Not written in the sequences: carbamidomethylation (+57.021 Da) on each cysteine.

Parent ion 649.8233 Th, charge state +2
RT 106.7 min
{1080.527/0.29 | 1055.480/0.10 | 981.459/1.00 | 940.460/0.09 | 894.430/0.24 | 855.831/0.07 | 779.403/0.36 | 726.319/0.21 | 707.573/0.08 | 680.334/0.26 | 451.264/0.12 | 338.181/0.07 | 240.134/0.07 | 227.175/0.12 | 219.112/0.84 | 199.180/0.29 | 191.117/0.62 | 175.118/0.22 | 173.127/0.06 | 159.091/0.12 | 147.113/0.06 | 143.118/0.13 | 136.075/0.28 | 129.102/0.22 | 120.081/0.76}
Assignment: FAVSDVNDLYR
Probability: 99%
Mods: none; Formula: C58H87N15O19; Precursor error: +1.4 ppm; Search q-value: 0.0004; Residues whose order the peaks leave open: F1-A2, N7-D8
Peak assignments: imm F at 120.08, imm Y at 136.08, y_1 at 175.12, a_2 at 191.12, b_2 at 219.11, y_2 at 338.18, y_3 at 451.26, y_5 at 680.33, y_6 at 779.40, y_7 at 894.43, y_8 at 981.46, y_9 at 1080.53

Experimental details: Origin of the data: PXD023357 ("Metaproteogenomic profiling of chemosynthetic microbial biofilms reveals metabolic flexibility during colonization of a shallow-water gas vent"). Conditions of this sample: organism: microbial mat metagenome (Epsilon- and Gammaproteobacteria); material: filamentous microbial biofilm; setting: shallow-water marine gas vent, about 3 m depth; extract: total protein, Laemmli buffer and urea, in-gel trypsin digest; method: label-free nanoLC-MS/MS, C18, Q Exactive HF, data-dependent acquisition. Proteins were proteolysed with trypsin.